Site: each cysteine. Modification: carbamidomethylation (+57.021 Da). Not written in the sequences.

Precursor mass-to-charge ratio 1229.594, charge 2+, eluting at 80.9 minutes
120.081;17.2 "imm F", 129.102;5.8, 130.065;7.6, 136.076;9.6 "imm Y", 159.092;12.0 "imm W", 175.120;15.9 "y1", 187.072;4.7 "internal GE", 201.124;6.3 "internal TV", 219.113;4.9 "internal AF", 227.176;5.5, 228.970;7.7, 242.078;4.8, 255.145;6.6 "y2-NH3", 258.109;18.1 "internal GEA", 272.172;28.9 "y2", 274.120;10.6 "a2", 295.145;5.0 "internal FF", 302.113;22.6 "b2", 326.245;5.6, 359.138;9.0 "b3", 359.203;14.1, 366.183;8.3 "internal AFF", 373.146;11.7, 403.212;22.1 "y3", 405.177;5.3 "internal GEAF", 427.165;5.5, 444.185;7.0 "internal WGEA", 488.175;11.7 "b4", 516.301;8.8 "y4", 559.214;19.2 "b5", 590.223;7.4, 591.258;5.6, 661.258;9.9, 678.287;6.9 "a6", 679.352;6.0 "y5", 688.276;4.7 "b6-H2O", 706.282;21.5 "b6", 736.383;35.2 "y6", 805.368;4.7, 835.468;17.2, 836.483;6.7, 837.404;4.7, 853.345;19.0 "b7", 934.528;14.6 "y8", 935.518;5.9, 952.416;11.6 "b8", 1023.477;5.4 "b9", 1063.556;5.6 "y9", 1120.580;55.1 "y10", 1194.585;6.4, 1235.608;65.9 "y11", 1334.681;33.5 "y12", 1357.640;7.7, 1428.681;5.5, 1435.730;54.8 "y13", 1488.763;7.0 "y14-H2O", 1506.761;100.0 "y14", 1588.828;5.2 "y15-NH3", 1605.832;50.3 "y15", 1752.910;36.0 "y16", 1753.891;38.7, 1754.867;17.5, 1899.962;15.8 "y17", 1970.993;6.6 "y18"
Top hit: DWGEAFFVATVDGEVVGYIMPR (0.99)
Mods: none; Elemental formula: C114H164N26O33S; Monoisotopic mass: 2457.1675 Da; Explained intensity: 80%; Backbone bonds with an ion: 19 of 21; Measured neutral mass: 2457.173 Da; Residues whose order the peaks leave open: D1-W2

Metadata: Sample details: organism: Metallosphaera javensis; material: whole cells; treatment: none (host monoculture). The protease here was trypsin. Fragment spectra were generated by HCD and measured on Orbitrap Exploris 480.